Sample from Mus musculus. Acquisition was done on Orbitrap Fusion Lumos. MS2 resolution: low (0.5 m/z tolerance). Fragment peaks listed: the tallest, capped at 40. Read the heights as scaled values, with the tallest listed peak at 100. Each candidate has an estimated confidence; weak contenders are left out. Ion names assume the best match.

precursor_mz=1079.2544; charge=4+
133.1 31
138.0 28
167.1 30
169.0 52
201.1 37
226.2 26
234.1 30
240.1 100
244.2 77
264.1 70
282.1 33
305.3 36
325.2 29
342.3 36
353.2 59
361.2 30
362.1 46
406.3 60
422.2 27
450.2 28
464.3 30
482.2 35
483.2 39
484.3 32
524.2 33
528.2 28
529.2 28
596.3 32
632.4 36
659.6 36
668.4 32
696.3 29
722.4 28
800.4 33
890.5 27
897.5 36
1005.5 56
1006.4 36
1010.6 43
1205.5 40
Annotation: -
Likeliest peptide: no reliable match
Measured neutral mass: 4312.988 Da